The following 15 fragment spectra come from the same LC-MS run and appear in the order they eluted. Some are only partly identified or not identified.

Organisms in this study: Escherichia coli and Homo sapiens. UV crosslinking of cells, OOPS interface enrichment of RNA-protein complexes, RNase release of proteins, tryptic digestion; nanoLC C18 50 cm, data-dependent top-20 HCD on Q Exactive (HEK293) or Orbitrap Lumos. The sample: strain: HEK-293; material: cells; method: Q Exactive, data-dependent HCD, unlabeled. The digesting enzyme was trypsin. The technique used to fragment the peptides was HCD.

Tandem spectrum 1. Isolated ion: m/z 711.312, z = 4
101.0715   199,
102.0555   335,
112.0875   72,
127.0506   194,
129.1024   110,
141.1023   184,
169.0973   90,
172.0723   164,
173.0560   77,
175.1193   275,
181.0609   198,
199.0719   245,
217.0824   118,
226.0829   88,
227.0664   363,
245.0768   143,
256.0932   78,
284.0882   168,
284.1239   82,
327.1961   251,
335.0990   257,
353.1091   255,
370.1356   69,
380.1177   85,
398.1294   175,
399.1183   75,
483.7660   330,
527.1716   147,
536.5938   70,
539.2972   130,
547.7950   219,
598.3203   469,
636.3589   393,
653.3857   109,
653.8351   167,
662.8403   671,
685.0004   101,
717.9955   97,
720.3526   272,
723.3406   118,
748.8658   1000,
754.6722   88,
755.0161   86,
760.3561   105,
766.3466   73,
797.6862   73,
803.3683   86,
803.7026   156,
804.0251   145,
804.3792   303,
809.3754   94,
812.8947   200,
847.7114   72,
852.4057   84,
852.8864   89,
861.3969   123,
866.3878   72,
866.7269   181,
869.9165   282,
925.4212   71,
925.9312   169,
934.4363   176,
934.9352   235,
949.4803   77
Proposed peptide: EDGNEEDK(+58.01)ENQGDETQGQQPPQRR
Posterior probability: 70%
Observed mass: 2841.219 Da
Peak assignments:
m/z 101.07: imm Q
m/z 102.06: a1
m/z 112.09: imm R-NH3
m/z 172.07: GN internal
m/z 173.06: DG internal
m/z 175.12: y1
m/z 217.08: a2
m/z 227.07: b2-H2O
m/z 245.08: b2
m/z 284.09: b3-H2O
m/z 327.20: y5++
m/z 398.13: b4-H2O
m/z 399.12: b4-NH3
m/z 483.77: y8++
m/z 527.17: b5-H2O
m/z 547.80: y9++
m/z 598.32: y10++
m/z 636.36: y5-NH3
m/z 653.39: y5
m/z 653.84: y11-H2O++
m/z 662.84: y11++
m/z 720.35: y12++
m/z 748.87: y13++
m/z 804.38: y14-NH3++
m/z 812.89: y14++
m/z 847.71: y21+++
m/z 861.40: y15-NH3++
m/z 866.73: y22+++
m/z 869.92: y15++
m/z 925.93: y16-NH3++
m/z 934.44: y16++
m/z 934.94: y16++ isotope

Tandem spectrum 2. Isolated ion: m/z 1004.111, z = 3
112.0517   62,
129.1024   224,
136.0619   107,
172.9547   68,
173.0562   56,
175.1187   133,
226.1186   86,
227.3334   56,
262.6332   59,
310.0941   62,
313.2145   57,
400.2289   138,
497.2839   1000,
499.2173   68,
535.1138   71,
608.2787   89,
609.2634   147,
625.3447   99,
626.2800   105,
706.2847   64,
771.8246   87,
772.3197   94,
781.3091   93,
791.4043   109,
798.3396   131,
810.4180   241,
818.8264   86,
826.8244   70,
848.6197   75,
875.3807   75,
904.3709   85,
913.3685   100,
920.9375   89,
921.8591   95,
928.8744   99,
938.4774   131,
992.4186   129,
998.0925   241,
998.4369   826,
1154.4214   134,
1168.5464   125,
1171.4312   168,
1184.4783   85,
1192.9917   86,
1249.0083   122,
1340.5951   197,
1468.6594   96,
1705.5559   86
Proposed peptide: QPREDGN(+0.98)EEDKENQGDETQGQQPPQR
Posterior probability: 98%
Matched intensity: 72%; Cleavages seen: 13 of 25; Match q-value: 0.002; Species: Homo sapiens; Observed mass: 3009.311 Da
Peak assignments:
m/z 173.06: DG internal
m/z 175.12: y1
m/z 226.12: b2
m/z 400.23: y3
m/z 497.28: y4
m/z 608.28: b5-H2O
m/z 609.26: b5-NH3
m/z 625.34: y5
m/z 626.28: b5
m/z 706.28: b12-NH3++
m/z 771.82: b13++
m/z 772.32: b13++ isotope
m/z 781.31: b7-NH3
m/z 798.34: b7
m/z 810.42: y7
m/z 913.37: b16-NH3++
m/z 921.86: b16++
m/z 938.48: y8
m/z 998.09: prec-H2O+++
m/z 998.44: prec-NH3+++
m/z 1154.42: b10-NH3
m/z 1171.43: b10
m/z 1184.48: b21-H2O++
m/z 1192.99: y21++
m/z 1249.01: b22-NH3++
m/z 1340.60: y12
m/z 1468.66: y13

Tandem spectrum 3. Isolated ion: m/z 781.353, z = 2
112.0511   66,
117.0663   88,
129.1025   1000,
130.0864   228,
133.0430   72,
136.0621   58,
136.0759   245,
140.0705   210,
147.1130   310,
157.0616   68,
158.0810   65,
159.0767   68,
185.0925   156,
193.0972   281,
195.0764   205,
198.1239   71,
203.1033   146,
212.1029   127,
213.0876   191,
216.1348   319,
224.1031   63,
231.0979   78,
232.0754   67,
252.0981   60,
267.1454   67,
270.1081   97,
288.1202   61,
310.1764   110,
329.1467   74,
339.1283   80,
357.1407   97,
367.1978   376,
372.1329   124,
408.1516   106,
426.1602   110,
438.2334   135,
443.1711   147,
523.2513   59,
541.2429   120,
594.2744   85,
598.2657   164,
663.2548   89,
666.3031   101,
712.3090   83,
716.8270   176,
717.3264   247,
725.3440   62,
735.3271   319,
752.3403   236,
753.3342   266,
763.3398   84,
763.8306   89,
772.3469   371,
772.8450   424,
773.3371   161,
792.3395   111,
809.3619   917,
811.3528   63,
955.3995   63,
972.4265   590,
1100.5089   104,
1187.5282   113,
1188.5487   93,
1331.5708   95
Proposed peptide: unassigned
Observed mass: 1560.691 Da

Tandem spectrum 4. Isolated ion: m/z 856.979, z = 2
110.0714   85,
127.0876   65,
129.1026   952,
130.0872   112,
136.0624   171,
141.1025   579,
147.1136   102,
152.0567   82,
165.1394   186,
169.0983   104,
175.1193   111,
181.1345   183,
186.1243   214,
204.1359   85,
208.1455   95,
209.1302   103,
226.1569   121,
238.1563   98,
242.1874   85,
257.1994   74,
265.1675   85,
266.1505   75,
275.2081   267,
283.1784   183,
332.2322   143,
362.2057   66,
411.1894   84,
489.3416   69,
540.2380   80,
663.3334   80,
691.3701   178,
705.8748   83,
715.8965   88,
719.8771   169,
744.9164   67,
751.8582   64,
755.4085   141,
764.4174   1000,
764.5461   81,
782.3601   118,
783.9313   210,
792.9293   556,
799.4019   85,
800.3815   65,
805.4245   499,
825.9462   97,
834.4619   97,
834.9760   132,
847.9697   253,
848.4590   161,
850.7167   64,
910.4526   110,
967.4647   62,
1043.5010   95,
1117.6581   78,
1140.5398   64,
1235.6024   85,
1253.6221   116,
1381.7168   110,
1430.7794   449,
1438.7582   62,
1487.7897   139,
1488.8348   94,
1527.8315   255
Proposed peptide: K(+57.02)PPTDEELKETIKK
Posterior probability: 80%
Next best: (+57.02)-KPPTDEELKETIKK 10%
Species: Homo sapiens; Observed mass: 1711.943 Da
Peak assignments under the best match:
m/z 129.10: y1-H2O
m/z 130.09: y1-NH3
m/z 147.11: y1
m/z 257.20: y2-H2O
m/z 265.17: b2-H2O
m/z 266.15: b2-NH3
m/z 275.21: y2
m/z 283.18: b2
m/z 411.19: PPTD internal
m/z 489.34: y4
m/z 663.33: b11++
m/z 715.90: y12++
m/z 719.88: b12++
m/z 755.41: y13-H2O++
m/z 764.42: y13++
m/z 783.93: b13++
m/z 847.97: prec-H2O++
m/z 848.46: prec-NH3++
m/z 967.46: b8
m/z 1117.66: y9
m/z 1430.78: y12
m/z 1438.76: b12
m/z 1527.83: y13

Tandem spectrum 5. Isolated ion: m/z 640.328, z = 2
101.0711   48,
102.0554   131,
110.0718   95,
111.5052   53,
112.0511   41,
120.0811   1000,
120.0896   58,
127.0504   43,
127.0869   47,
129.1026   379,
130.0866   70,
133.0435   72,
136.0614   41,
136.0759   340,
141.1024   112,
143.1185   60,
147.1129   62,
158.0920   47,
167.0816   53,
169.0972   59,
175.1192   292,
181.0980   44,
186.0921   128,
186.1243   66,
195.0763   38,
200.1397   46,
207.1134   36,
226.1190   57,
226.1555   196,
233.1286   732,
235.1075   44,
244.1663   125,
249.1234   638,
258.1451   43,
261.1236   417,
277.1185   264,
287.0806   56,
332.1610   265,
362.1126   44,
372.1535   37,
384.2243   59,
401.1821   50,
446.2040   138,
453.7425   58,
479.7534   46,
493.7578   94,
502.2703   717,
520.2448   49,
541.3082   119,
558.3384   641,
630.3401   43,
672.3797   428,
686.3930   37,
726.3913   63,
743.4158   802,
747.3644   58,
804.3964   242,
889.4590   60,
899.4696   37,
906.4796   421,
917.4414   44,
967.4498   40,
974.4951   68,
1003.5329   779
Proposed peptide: FEPYANPTK(+57.02)R
Posterior probability: 70%
Observed mass: 1278.641 Da
Peak assignments:
m/z 102.06: imm E
m/z 120.08: imm F
m/z 136.08: imm Y
m/z 158.09: y1-NH3
m/z 175.12: y1
m/z 207.11: YA-CO internal
m/z 233.13: PY-CO internal
m/z 235.11: YA internal
m/z 249.12: a2
m/z 261.12: PY internal
m/z 277.12: b2
m/z 332.16: PYA internal
m/z 384.22: PTK(+57.02) internal
m/z 446.20: PYAN internal
m/z 453.74: y7++
m/z 493.76: y8-NH3++
m/z 502.27: y8++
m/z 541.31: y4-NH3
m/z 558.34: y4
m/z 672.38: y5
m/z 726.39: y6-NH3
m/z 743.42: y6
m/z 889.46: y7-NH3
m/z 906.48: y7
m/z 1003.53: y8

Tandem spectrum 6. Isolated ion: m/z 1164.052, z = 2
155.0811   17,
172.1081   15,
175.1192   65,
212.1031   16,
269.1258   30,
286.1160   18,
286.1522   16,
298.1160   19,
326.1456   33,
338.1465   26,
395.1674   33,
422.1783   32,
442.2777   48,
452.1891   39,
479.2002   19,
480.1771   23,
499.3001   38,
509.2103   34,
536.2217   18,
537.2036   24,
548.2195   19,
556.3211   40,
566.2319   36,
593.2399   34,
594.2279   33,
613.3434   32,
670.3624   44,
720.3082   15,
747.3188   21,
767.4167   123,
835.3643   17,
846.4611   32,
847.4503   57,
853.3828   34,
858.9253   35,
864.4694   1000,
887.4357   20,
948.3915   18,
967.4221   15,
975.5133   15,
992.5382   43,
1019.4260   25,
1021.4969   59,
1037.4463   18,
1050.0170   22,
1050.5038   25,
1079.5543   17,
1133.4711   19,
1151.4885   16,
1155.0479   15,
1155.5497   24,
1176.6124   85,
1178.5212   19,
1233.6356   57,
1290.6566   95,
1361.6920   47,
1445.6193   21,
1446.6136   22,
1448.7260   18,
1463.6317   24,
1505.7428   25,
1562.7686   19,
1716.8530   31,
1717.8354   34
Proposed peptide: none found
Observed mass: 2326.089 Da

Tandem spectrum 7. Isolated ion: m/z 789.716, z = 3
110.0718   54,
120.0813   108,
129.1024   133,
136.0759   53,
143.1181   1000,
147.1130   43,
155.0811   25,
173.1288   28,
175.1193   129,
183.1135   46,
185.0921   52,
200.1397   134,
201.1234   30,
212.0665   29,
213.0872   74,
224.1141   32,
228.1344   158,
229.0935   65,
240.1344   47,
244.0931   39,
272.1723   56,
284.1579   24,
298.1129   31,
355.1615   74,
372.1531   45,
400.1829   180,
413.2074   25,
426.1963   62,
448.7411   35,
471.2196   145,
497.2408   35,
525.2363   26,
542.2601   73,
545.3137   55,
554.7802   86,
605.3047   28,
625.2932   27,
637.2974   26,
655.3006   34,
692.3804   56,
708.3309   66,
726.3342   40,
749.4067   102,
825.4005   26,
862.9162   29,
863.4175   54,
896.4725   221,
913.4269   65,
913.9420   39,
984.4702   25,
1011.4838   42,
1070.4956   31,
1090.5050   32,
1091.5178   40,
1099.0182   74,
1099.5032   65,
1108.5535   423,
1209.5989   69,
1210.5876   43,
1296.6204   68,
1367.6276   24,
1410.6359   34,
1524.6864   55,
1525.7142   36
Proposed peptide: (+57.02)-IGGDAATTVNNSTPDFGFGGQKR
Posterior probability: 70%
Observed mass: 2366.126 Da
Peak assignments:
m/z 120.08: imm F
m/z 143.12: a1
m/z 173.13: TV-CO internal
m/z 175.12: y1
m/z 183.11: TV-H2O internal
m/z 185.09: PD-CO internal
m/z 200.14: a2
m/z 201.12: TV internal
m/z 213.09: PD internal
m/z 228.13: b2
m/z 229.09: NN internal
m/z 244.09: GDA internal
m/z 400.18: b4
m/z 448.74: y8++
m/z 471.22: b5
m/z 497.24: y9-H2O++
m/z 542.26: b6
m/z 545.31: y5
m/z 554.78: y10++
m/z 605.30: y11++
m/z 625.29: b7-H2O
m/z 692.38: y6
m/z 726.33: b8-H2O
m/z 749.41: y7
m/z 825.40: b9-H2O
m/z 862.92: y16++
m/z 863.42: y16++ isotope
m/z 896.47: y8
m/z 984.47: y19++
m/z 1070.50: y21++
m/z 1090.51: y22-NH3++
m/z 1091.52: y10-NH3
m/z 1099.02: y22++
m/z 1108.55: y10
m/z 1209.60: y11
m/z 1296.62: y12

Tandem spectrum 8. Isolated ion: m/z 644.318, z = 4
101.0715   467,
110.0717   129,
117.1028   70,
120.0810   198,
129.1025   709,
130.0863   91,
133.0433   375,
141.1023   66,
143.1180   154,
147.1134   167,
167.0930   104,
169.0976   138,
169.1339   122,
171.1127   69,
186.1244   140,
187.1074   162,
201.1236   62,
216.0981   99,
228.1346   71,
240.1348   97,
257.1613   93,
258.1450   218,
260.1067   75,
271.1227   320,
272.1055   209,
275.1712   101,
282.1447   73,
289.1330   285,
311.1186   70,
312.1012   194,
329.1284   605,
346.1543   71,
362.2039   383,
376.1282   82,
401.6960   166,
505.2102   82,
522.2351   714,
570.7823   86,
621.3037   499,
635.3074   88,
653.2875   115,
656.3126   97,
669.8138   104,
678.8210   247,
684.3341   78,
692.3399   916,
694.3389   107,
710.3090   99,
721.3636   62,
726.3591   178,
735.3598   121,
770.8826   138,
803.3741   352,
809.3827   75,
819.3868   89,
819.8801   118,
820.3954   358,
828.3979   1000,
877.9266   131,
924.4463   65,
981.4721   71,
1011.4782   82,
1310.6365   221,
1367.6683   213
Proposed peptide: (+57.02)-C(+57.02)KPVNTFVHESLADVQAVC(+57.02)SQK
Posterior probability: 25%
Next best: C(+57.02)KPVNTFVH(+57.02)ESLADVQAVC(+57.02)SQK 20%; C(+57.02)K(+57.02)PVNTFVHESLADVQAVC(+57.02)SQK 5%
Observed mass: 2573.243 Da
Peak assignments under the best match:
m/z 101.07: imm Q
m/z 110.07: imm H
m/z 120.08: imm F
m/z 129.10: y1-H2O
m/z 130.09: y1-NH3
m/z 133.04: imm C(cam)
m/z 143.12: AV-CO internal
m/z 147.11: y1
m/z 171.11: AV internal
m/z 201.12: SL internal
m/z 216.10: NT internal
m/z 228.13: VQ internal
m/z 257.16: y2-H2O
m/z 258.15: y2-NH3
m/z 260.11: VC(+57.02) internal
m/z 275.17: y2
m/z 329.13: b2-NH3
m/z 346.15: b2
m/z 362.20: y3
m/z 376.13: C(+57.02)SQ internal
m/z 401.70: y7-H2O++
m/z 505.21: y4-NH3
m/z 522.24: y4
m/z 570.78: b9++
m/z 621.30: y5
m/z 635.31: b10++
m/z 656.31: b5
m/z 669.81: b11-H2O++
m/z 678.82: b11++
m/z 692.34: y6
m/z 726.36: b12-H2O++
m/z 735.36: b12++
m/z 770.88: b13++
m/z 803.37: y7-NH3
m/z 819.39: b14-H2O++
m/z 819.88: b14-NH3++
m/z 820.40: y7
m/z 828.40: b14++
m/z 877.93: b15++

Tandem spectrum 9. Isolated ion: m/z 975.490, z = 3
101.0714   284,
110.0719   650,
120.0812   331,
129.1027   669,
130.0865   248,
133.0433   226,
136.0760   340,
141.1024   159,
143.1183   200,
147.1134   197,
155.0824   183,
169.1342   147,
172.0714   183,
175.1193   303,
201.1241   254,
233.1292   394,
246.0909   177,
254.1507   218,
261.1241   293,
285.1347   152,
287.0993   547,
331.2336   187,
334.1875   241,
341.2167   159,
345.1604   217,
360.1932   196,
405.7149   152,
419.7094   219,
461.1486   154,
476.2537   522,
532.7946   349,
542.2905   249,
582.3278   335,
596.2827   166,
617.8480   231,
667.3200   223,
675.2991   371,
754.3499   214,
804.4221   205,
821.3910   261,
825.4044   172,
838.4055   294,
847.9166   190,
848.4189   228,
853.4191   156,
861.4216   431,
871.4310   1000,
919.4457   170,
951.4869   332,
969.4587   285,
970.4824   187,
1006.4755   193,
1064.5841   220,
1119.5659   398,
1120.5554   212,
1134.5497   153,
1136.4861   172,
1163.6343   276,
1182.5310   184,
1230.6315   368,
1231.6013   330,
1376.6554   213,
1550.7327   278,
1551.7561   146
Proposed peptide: TTQANKH(+57.02)IIVAC(+57.02)EGNPYVPVHFDASV
Posterior probability: 20%
Next best: TTQANK(+57.02)HIIVAC(+57.02)EGNPYVPVHFDASV 15%
Observed mass: 2923.448 Da
Peak assignments under the best match:
m/z 101.07: imm Q
m/z 110.07: imm H
m/z 120.08: imm F
m/z 133.04: imm C(cam)
m/z 136.08: imm Y
m/z 334.19: PVH internal
m/z 360.19: PYV internal
m/z 419.71: b7++
m/z 476.25: b8++
m/z 532.79: b9++
m/z 582.33: b10++
m/z 596.28: PVHFD internal
m/z 617.85: b11++
m/z 667.32: PVHFDA internal
m/z 675.30: y6
m/z 821.39: b7-NH3
m/z 838.41: b7
m/z 847.92: b15++
m/z 848.42: b15++ isotope
m/z 853.42: y8-H2O
m/z 871.43: y8
m/z 951.49: b8
m/z 969.46: b17-NH3++
m/z 970.48: y9
m/z 1064.58: b9
m/z 1163.63: b10
m/z 1230.63: y11

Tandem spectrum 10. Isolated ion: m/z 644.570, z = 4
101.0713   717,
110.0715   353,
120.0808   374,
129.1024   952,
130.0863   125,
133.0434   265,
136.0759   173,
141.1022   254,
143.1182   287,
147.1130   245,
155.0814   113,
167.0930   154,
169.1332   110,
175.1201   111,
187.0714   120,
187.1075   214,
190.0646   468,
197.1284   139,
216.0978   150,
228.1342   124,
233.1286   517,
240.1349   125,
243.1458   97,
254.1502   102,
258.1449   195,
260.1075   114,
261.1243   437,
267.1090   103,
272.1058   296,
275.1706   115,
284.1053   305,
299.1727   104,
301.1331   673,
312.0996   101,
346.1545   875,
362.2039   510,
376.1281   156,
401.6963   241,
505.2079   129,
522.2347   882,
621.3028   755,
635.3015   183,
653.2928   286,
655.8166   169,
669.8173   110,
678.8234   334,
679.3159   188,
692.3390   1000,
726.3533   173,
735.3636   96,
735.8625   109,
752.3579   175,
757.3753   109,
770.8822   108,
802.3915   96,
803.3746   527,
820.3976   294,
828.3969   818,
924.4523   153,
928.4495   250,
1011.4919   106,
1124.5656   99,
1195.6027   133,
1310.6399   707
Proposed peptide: none found
Observed mass: 2574.251 Da

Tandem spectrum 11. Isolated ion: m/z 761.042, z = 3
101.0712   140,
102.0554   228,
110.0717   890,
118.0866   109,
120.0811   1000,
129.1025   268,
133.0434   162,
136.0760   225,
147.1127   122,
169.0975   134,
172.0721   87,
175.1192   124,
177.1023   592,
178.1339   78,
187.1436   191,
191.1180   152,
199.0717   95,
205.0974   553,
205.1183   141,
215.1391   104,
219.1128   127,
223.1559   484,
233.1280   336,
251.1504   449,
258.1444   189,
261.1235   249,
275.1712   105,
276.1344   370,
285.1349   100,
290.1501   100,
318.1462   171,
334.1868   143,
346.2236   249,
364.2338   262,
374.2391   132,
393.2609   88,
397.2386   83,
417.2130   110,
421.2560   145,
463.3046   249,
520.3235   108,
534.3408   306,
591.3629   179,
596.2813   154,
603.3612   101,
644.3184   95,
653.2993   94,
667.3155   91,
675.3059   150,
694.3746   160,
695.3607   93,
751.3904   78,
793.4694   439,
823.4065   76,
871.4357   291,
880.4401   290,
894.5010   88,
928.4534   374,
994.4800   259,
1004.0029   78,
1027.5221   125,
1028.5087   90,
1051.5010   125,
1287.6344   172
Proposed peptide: HIIVAC(+57.02)EGNPYVPVH(+57.02)FDASV
Posterior probability: 35%
Next best: HIIVAC(+57.02)EGNPYVPVHFD(+57.02)ASV 5%
Observed mass: 2280.104 Da
Peak assignments under the best match:
m/z 102.06: imm E
m/z 110.07: imm H
m/z 118.09: y1
m/z 120.08: imm F
m/z 133.04: imm C(cam)
m/z 136.08: imm Y
m/z 172.07: GN internal
m/z 205.12: y2
m/z 223.16: a2
m/z 233.13: PY-CO internal
m/z 251.15: b2
m/z 258.14: y3-H2O
m/z 261.12: PY internal
m/z 346.22: b3-H2O
m/z 364.23: b3
m/z 463.30: b4
m/z 534.34: b5
m/z 644.32: y11++
m/z 694.37: b6
m/z 823.41: b7
m/z 880.44: b8
m/z 928.45: y8
m/z 994.48: b9
m/z 1027.52: y9
m/z 1287.63: y11

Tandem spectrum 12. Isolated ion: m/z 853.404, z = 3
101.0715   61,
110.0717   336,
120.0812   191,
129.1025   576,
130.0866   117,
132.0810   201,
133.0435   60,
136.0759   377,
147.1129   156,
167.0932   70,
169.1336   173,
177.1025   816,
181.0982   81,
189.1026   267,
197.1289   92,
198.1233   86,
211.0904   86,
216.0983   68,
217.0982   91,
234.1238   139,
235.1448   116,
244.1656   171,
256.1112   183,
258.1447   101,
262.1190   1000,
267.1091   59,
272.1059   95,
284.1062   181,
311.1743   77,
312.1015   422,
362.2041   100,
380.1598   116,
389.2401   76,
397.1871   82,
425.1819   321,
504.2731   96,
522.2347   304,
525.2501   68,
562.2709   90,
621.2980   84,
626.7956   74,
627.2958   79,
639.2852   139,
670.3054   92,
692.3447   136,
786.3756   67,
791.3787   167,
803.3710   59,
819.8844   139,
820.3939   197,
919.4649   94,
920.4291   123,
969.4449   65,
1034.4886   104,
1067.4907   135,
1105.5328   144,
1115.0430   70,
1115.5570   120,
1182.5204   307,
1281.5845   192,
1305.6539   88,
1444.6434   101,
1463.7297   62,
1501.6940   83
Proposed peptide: TRDRTC(+57.02)PVHESPSGIDTSETSPK picked at isotope +1
Posterior probability: 90%
Matched intensity: 20%; Cleavages seen: 7 of 22; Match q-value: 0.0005; Species: Homo sapiens; Observed mass: 2557.190 Da (M+1 peak)
Peak assignments:
m/z 110.07: imm H
m/z 129.10: y1-H2O
m/z 130.09: y1-NH3
m/z 133.04: imm C(cam)
m/z 147.11: y1
m/z 244.17: y2
m/z 562.27: b9++
m/z 626.80: b10++
m/z 627.30: b10++ isotope
m/z 670.31: b11++
m/z 786.38: y15++
m/z 969.44: b8-NH3
m/z 1034.49: y10
m/z 1105.53: b9-H2O

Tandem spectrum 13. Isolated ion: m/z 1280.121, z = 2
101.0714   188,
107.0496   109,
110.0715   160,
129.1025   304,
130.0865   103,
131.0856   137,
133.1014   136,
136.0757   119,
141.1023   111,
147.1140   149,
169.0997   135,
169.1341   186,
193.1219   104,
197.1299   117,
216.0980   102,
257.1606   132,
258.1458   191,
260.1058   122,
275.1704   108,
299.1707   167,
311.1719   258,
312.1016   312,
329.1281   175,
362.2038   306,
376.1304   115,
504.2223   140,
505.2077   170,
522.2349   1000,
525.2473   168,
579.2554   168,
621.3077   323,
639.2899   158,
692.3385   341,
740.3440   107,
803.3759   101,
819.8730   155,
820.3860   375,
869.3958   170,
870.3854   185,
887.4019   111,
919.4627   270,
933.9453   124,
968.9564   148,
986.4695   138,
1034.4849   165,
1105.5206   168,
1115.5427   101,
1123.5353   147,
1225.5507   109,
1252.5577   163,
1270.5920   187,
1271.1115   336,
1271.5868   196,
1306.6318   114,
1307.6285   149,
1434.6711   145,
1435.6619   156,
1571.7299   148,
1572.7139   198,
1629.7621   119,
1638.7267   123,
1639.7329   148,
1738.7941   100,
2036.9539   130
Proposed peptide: TRDRTC(+57.02)PVHESPSGIDTSETSPK picked at isotope +2
Posterior probability: 60%
Observed mass: 2558.227 Da (M+2 peak)
Peak assignments:
m/z 110.07: imm H
m/z 129.10: y1-H2O
m/z 130.09: y1-NH3
m/z 147.11: y1
m/z 869.40: b7-H2O
m/z 870.39: b7-NH3
m/z 887.40: b7
m/z 986.47: b8
m/z 1034.48: y10
m/z 1105.52: b9-H2O
m/z 1123.54: b9
m/z 1252.56: b10
m/z 1270.59: prec-NH3++
m/z 1434.67: y14
m/z 1571.73: y15

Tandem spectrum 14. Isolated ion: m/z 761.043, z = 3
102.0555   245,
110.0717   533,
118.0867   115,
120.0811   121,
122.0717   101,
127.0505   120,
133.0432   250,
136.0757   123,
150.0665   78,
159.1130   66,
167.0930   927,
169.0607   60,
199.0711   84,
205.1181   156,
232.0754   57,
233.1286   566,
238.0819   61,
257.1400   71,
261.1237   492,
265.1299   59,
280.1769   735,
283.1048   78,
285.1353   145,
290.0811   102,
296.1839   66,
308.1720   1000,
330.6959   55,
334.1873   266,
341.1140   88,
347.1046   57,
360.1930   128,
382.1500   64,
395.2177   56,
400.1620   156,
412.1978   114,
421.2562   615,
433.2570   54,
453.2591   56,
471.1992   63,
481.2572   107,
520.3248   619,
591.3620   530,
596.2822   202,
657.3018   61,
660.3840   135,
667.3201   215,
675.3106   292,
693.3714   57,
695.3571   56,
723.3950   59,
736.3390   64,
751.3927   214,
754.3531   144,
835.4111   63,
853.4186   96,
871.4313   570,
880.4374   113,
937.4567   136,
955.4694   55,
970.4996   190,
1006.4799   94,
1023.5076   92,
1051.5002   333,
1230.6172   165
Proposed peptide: (+57.02)-HIIVAC(+57.02)EGNPYVPVHFDASV
Posterior probability: 65%
Next best: H(+57.02)IIVAC(+57.02)EGNPYVPVHFDASV 5%
Observed mass: 2280.107 Da
Peak assignments under the best match:
m/z 102.06: imm E
m/z 110.07: imm H
m/z 118.09: y1
m/z 120.08: imm F
m/z 133.04: imm C(cam)
m/z 136.08: imm Y
m/z 167.09: a1
m/z 205.12: y2
m/z 232.08: AC(+57.02) internal
m/z 233.13: PY-CO internal
m/z 257.14: HF-CO internal
m/z 261.12: PY internal
m/z 280.18: a2
m/z 285.14: HF internal
m/z 290.08: C(+57.02)E internal
m/z 296.18: b5++
m/z 308.17: b2
m/z 334.19: PVH internal
m/z 347.10: C(+57.02)EG internal
m/z 360.19: PYV internal
m/z 400.16: HFD internal
m/z 421.26: b3
m/z 433.26: VPVH internal
m/z 471.20: HFDA internal
m/z 481.26: PVHF internal
m/z 520.32: b4
m/z 591.36: b5
m/z 596.28: PVHFD internal
m/z 657.30: y6-H2O
m/z 667.32: PVHFDA internal
m/z 675.31: y6
m/z 693.37: PYVPVH internal
m/z 723.40: a6
m/z 751.39: b6
m/z 853.42: y8-H2O
m/z 871.43: y8
m/z 880.44: b7
m/z 937.46: b8
m/z 970.50: y9
m/z 1023.51: a9
m/z 1051.50: b9
m/z 1230.62: y11

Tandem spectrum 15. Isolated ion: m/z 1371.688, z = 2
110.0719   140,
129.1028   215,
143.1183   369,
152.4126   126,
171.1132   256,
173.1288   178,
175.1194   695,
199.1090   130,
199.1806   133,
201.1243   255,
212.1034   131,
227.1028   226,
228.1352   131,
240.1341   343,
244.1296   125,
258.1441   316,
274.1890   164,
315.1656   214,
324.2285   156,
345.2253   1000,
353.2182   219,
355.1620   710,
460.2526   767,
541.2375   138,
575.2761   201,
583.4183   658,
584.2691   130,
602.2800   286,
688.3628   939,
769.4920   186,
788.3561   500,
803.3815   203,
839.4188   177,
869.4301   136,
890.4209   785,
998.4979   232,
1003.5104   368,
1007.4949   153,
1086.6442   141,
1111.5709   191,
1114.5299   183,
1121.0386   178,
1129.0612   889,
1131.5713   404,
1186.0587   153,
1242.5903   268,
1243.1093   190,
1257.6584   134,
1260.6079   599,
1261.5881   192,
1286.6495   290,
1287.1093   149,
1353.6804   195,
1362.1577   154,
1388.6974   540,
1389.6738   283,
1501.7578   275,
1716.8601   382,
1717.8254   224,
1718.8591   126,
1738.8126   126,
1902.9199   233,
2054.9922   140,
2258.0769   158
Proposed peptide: GISLNPEQWSQLKEQISDIDDAVR picked at isotope +1
Posterior probability: 90%
Matched intensity: 70%; Cleavages seen: 19 of 23; Species: Homo sapiens; Observed mass: 2741.361 Da (M+1 peak)
Peak assignments:
m/z 143.12: a2
m/z 171.11: b2
m/z 173.13: IS-CO internal
m/z 175.12: y1
m/z 199.11: PE-CO internal
m/z 201.12: IS internal
m/z 212.10: NP internal
m/z 227.10: PE internal
m/z 228.14: LN internal
m/z 240.13: b3-H2O
m/z 258.14: b3
m/z 274.19: y2
m/z 315.17: SLN internal
m/z 345.23: y3
m/z 353.22: b4-H2O
m/z 355.16: PEQ internal
m/z 460.25: y4
m/z 541.24: PEQW internal
m/z 575.28: y5
m/z 688.36: y6
m/z 803.38: y7
m/z 839.42: b8
m/z 890.42: y8
m/z 1003.51: y9
m/z 1007.49: b9-H2O
m/z 1114.53: y10-NH3
m/z 1129.06: y19++
m/z 1131.57: y10
m/z 1186.06: y20++
m/z 1242.59: y11-H2O
m/z 1260.61: y11
m/z 1353.68: b12
m/z 1388.70: y12
m/z 1501.76: y13
m/z 1716.86: y15
m/z 1902.92: y16